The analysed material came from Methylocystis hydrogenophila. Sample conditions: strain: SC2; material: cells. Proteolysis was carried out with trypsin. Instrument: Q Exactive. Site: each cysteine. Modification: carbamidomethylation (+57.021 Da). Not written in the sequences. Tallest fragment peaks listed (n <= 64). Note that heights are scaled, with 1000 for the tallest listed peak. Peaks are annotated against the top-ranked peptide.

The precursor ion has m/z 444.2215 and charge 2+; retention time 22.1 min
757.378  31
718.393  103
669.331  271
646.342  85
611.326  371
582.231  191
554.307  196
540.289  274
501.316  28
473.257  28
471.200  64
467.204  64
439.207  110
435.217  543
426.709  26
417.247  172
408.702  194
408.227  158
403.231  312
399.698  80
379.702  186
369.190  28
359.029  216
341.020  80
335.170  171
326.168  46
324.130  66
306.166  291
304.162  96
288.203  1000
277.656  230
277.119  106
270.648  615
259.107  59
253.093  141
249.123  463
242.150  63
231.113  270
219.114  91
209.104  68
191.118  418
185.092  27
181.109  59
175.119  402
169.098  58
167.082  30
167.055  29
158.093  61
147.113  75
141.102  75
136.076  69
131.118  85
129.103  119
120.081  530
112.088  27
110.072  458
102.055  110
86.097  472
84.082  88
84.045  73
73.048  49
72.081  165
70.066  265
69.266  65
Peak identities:
mz,ion
84.045,imm E-18
86.097,imm L/I
102.055,a1
110.072,imm H
112.088,imm R-17
120.081,imm F
158.093,y1-17
175.119,y1
181.109,internal AH-28
191.118,internal FA-28
209.104,internal AH
219.114,internal FA
249.123,a2
253.093,internal HD
259.107,b2-18
270.648,y4(2+)
277.119,b2
288.203,y2
306.166,y5(2+)
324.130,internal AHD
379.702,y6(2+)
403.231,y3
435.217,prec-18(2+)
467.204,b4-18
471.200,internal FAHD
540.289,y4
582.231,b5-18
611.326,y5
Potential peptides:
1. EFAHDIR (confidence 98%)
Precursor error: -1.4 ppm; Intensity explained: 66%; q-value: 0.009; Residues the ladder does not order: none